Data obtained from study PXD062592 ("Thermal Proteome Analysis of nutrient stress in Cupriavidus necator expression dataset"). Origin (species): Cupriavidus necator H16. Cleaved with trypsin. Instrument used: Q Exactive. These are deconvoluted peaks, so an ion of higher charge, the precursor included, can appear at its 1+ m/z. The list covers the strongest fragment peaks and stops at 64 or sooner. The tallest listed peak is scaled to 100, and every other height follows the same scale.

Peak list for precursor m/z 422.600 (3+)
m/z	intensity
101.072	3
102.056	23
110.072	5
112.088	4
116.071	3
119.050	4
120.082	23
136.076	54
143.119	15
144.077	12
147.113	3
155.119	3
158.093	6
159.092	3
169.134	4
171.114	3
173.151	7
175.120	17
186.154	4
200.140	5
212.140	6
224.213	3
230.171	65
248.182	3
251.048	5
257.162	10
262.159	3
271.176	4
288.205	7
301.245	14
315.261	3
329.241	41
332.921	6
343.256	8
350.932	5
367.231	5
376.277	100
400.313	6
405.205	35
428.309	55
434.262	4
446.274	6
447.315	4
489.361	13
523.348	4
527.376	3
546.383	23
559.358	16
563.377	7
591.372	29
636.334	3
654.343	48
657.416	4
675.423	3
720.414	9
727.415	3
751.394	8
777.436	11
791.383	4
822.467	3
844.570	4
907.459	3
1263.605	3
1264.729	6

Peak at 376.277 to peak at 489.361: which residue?
Measured gap 113.084 versus residue mass 113.084: a match to leucine or isoleucine (L/I).

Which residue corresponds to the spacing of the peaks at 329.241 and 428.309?
The peaks are 99.068 apart, matching valine (V) with residue mass 99.068.

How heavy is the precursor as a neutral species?
1264.778 Da, from (m/z − 1.00728) × 3.

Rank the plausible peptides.
[TMT6plex]-VVYEGLK[TMT6plex], probability 0.99

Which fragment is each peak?
y1+ 376.277, tag ion 230.171, b2+ 428.309, Imm-Y 136.076, b1+ 329.241, b3+ 591.372, y3+ 546.383, Imm-E 102.056, internal GL-CO 143.119, a1+ 301.245, y2+ 489.361, b5+ 777.436, b4+ 720.414, a3+ 563.377, a2+ 400.313, y4-H2O+ 657.416, y4+ 675.423, internal GL 171.114